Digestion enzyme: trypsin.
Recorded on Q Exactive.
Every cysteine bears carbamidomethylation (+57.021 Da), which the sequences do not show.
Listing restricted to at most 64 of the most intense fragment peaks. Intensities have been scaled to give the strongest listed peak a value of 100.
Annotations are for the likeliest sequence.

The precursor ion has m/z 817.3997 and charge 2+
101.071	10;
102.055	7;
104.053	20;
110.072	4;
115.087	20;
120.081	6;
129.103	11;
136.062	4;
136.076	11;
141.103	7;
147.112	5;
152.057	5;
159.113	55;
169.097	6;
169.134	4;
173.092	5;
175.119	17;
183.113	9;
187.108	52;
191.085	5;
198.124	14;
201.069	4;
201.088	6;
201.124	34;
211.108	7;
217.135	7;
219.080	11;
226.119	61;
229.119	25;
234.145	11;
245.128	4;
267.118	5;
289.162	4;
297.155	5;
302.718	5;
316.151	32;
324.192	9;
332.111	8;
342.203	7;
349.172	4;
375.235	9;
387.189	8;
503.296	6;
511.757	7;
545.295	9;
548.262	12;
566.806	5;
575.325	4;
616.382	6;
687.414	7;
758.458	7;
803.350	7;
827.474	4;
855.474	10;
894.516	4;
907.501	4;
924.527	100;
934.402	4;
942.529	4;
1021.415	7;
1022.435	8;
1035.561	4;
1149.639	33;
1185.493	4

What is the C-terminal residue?
R = arginine.

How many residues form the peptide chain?
The peptide has 15 residues.

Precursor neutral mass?
The neutral mass is 1632.785 Da, from (m/z − 1.00728) × 2.

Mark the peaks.
175.119 -> y1 +R, 375.235 -> y3 +SL, 503.296 -> y4 +Q, 616.382 -> y5 +L, 687.414 -> y6 +A, 758.458 -> y7 +A, 511.757 -> y9²⁺ +PS[Phospho], 187.108 -> b2 +SV, 316.151 -> b3 +E, 387.189 -> b4 +A, 827.474 -> y8-H3PO4, 924.527 -> y9-H3PO4, 1149.639 -> y11-H3PO4, 575.325 -> y11-H3PO4²⁺, 169.097 -> b2-H2O, 159.113 -> a2, 173.092 -> internal EA-CO, 183.113 -> internal SL-H2O, 198.124 -> internal PQ-CO, 201.088 -> internal EA, 201.124 -> internal SL, 211.108 -> internal VE-H2O, 226.119 -> internal PQ, 229.119 -> internal VE, 297.155 -> internal APQ, 101.071 -> immonium Q, 102.055 -> immonium E

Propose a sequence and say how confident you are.
  SVEAPQPS[Phospho]AALQSLR (prob. 99%)